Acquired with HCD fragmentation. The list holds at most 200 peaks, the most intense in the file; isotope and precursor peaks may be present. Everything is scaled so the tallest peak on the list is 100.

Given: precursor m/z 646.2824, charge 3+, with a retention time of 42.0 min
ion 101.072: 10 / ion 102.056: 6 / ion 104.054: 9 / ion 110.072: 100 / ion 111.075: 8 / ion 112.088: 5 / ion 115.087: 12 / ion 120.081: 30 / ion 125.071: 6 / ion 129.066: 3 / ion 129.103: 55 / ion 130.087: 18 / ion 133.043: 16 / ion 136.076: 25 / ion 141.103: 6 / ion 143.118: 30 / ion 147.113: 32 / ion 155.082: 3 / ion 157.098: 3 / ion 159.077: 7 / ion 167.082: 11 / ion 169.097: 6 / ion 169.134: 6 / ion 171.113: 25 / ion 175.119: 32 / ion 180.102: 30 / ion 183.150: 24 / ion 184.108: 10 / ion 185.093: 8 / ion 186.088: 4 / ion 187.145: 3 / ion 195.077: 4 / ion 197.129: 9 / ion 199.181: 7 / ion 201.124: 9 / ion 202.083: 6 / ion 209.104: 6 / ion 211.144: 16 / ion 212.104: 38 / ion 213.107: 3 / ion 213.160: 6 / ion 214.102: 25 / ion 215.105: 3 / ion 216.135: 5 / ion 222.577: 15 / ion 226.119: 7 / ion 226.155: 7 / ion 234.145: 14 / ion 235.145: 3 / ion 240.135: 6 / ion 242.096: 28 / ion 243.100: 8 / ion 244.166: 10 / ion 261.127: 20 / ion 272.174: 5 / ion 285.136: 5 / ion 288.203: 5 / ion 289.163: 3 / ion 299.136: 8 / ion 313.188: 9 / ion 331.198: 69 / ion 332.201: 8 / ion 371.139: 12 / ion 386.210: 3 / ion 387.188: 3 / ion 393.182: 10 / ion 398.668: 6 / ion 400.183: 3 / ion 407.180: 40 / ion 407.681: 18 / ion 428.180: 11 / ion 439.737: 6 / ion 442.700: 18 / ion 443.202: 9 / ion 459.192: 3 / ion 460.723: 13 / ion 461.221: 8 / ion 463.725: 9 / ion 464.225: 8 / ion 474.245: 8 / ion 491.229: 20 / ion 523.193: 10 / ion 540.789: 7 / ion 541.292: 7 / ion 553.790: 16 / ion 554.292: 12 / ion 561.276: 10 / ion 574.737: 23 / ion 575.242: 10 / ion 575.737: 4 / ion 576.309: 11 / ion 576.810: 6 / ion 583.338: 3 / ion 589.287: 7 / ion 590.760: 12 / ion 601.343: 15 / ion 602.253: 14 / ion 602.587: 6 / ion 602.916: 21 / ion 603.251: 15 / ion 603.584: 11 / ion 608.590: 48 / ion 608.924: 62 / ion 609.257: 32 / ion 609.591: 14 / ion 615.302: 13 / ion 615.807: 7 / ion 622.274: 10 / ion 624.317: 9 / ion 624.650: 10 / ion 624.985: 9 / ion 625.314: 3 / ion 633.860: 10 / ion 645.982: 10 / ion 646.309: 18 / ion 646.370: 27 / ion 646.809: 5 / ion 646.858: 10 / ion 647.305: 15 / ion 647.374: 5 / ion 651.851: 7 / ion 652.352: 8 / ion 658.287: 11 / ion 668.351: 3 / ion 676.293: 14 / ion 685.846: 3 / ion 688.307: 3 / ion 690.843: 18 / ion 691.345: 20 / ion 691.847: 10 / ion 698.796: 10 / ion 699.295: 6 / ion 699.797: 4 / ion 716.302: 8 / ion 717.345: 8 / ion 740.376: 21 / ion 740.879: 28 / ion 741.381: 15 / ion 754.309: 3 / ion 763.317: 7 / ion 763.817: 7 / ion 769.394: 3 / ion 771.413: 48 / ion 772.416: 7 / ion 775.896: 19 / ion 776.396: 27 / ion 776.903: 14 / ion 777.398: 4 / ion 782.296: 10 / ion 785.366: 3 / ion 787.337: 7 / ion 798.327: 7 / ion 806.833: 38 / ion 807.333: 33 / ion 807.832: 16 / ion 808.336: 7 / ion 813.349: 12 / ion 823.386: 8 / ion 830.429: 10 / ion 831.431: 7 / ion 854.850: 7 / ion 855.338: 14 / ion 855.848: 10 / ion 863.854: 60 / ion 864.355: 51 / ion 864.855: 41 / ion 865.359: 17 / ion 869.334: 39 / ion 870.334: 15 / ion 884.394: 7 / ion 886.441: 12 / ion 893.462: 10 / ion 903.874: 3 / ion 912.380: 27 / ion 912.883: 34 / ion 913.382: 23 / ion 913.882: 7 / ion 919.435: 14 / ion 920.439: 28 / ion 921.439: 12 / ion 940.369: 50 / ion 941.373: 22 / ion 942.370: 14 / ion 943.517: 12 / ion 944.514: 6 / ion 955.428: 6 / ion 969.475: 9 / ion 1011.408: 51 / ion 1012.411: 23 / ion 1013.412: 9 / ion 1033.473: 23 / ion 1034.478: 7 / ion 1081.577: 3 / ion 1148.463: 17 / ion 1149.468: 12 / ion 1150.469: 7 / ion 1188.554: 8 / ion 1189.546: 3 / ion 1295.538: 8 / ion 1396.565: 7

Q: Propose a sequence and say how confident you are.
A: IPNSETFHAASC(cam)MC(cam)PSK
ID confidence: 99%

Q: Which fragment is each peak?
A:
y1: 147.113
y2: 234.145
y3: 331.198
y4: 491.229
y5: 622.274
y6: 782.296
y7: 869.334
y8: 940.369
y9: 1011.408
y10: 1148.463
y10^2: 574.737
y11: 1295.538
y12^2: 698.796
y13^2: 763.317
y14^2: 806.833
y15^2: 863.854
y16^2: 912.380
y16^3: 608.590
b2: 211.144
b8^2: 463.725
b12^2: 658.287
y1-H2O: 129.103
y1-NH3: 130.087
y2-H2O: 216.135
y3-H2O: 313.188
y3-H2O^2: 157.098
y13-H2O^2: 754.309
y14-NH3^2: 798.327
y15-H2O^2: 854.850
y15-NH3^2: 855.338
y16-NH3^2: 903.874
a2: 183.150
internal PNS: 299.136
internal PNSE: 428.180
internal PNSETF: 676.293
E immonium: 102.056
M immonium: 104.054
H immonium: 110.072
F immonium: 120.081
C(cam) immonium: 133.043
H immonium+i: 111.075
y3+i: 332.201
b8^2+i: 464.225
y10^2+i: 575.242
y16^3+i: 608.924
y16^3+2i: 609.257
y16^3+3i: 609.591
y12^2+i: 699.295
y12^2+2i: 699.797
y13^2+i: 763.817
y14^2+i: 807.333
y14^2+2i: 807.832
y14^2+3i: 808.336
y15^2+i: 864.355
y15^2+2i: 864.855
y15^2+3i: 865.359
y7+i: 870.334
y16^2+i: 912.883
y16^2+2i: 913.382
y16^2+3i: 913.882
y8+i: 941.373
y8+2i: 942.370
y9+i: 1012.411
y9+2i: 1013.412
y10+i: 1149.468
y10+2i: 1150.469